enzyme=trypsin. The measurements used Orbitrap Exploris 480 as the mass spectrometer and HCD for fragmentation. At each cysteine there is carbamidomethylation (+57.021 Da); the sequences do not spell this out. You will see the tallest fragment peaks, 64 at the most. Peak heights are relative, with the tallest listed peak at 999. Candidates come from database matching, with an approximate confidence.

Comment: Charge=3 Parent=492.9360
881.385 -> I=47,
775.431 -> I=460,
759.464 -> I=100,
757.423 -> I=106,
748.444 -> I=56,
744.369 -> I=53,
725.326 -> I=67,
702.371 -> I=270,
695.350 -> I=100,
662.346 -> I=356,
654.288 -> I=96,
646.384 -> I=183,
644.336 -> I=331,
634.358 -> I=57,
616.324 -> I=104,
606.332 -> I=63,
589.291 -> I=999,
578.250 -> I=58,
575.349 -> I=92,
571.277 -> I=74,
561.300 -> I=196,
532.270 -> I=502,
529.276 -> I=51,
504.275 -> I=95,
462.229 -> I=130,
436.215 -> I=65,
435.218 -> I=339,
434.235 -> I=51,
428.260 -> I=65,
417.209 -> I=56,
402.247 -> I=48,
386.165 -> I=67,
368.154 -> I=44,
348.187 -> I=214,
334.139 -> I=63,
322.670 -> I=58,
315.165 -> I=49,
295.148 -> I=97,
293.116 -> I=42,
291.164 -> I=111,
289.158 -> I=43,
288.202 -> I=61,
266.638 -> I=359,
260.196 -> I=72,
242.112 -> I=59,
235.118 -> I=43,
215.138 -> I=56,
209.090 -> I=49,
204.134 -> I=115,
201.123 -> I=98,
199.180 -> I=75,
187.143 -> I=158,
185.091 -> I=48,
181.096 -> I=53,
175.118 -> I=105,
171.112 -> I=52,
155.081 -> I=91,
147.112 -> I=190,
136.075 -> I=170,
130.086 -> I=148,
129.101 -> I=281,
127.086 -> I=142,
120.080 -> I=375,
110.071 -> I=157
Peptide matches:
#1 KGEFVTLLGPSGSGK (secure, 99%)
Modified residues: none
Calculated mass: 1475.7984 Da
Share of listed intensity explained: 74%
Bond coverage: 12 of 14
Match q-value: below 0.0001
Neutral mass: 1475.786 Da
Order taken from the database: K1-E3
Fragment annotation: 147.112 y1; 204.134 y2; 291.164 y3; 348.187 y4; 435.218 y5; 532.270 y6; 266.638 y6²⁺; 589.291 y7; 295.148 y7²⁺; 702.371 y8; 315.165 b3; 462.229 b4; 561.300 b5; 662.346 b6; 775.431 b7; 129.101 y1-H2O; 130.086 y1-NH3; 417.209 y5-H2O; 571.277 y7-H2O; 644.336 b6-H2O; 322.670 b6-H2O²⁺; 757.423 b7-H2O; 434.235 a4; 127.086 int. GP-CO; 155.081 int. GP; 171.112 int. LG; 185.091 int. PS; 187.143 int. TL-CO; 201.123 int. VT; 215.138 int. TL; 242.112 int. GPS; 334.139 int. GEF; 386.165 int. PSGSG; 120.080 imm(F)